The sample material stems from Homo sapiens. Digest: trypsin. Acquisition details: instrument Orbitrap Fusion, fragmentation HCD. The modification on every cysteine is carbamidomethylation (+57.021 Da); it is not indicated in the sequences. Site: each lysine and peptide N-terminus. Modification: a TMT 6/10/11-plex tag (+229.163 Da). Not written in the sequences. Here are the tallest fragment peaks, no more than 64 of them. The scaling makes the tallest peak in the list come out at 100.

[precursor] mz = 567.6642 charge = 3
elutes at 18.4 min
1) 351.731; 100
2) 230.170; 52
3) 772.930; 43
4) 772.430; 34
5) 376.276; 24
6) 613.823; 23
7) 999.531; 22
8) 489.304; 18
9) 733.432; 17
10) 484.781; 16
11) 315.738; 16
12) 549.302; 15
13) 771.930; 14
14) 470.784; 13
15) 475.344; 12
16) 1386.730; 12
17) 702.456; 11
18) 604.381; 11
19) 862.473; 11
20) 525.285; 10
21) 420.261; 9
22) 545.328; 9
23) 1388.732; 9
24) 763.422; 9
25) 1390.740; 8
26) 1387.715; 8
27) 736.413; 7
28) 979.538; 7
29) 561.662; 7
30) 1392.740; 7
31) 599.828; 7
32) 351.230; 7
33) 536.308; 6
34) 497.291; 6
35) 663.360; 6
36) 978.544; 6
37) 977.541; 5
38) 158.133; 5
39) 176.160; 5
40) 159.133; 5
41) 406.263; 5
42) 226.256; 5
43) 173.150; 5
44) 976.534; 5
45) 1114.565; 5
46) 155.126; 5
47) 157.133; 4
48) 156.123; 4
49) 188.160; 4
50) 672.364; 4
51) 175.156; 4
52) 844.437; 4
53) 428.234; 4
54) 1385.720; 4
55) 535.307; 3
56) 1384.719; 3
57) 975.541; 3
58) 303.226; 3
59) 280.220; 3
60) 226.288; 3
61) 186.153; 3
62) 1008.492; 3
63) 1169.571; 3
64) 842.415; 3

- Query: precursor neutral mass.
  By the relation M = (m/z − 1.00728) × 3, M is 1699.971 Da.

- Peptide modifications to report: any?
  Yes, record deamidation on N2.

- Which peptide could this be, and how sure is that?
    KN[Deamidated]HEEEVK	99%

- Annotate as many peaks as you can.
  376.276 y1
475.344 y2
604.381 y3
733.432 y4
862.473 y5
999.531 y6
1114.565 y7
702.456 b2
351.731 b2(2+)
420.261 b3(2+)
484.781 b4(2+)
549.302 b5(2+)
613.823 b6(2+)
663.360 b7(2+)
561.662 precursor-H2O(3+)
230.170 tag ion

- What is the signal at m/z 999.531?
  Peak at m/z 999.531, assigned y6: the last 6 residues (HEEEVK), charge 1+.